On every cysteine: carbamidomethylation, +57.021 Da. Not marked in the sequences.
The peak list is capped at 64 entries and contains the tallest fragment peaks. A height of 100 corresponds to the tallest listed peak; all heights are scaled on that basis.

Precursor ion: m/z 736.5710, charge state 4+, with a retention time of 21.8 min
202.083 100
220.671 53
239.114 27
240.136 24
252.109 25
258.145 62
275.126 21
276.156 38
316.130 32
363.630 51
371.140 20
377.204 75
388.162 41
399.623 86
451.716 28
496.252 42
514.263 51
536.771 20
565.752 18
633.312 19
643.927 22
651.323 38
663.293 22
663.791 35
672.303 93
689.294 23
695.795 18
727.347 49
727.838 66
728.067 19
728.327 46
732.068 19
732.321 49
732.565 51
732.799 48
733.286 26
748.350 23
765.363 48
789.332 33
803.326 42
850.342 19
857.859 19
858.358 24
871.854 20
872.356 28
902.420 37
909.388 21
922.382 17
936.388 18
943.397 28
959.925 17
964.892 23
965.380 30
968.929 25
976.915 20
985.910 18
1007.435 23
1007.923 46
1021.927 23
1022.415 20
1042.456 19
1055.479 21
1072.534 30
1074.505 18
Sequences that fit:
- SNWEAGNTFTCSVLHEGLHNHHTEK plus a potassium ion in place of a proton (+37.956 Da), site not determined - 90%
Matched peaks:
202.083,b2
239.114,int. HT
252.109,int. HN
258.145,y2-H2O
275.126,int. HH
276.156,y2
316.130,int. WE
371.140,b3-NH3
377.204,y3
388.162,b3
451.716,y7^2
496.252,y4-H2O
514.263,y4
536.771,y9^2
633.312,y5-H2O
651.323,y5
732.068,parent-H2O^4
732.321,parent-NH3^4
732.565,parent-NH3^4+i
748.350,y6-NH3
765.363,y6
902.420,y7
909.388,y15-H2O^2
936.388,b16^2
959.925,y16-H2O^2
964.892,b17^2
968.929,y16^2
1007.435,b9
1042.456,y17^2
1072.534,y9

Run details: The sample analysed here came from Saccharomyces cerevisiae. The sample: strain: BY4741; material: anti-HA immunoprecipitate of cell lysate; genotype: wild type; treatment: anti-HA immunoprecipitation; medium: YPD; extract: in-gel tryptic digest. Digested with trypsin. Acquisition: HCD on Q Exactive HF.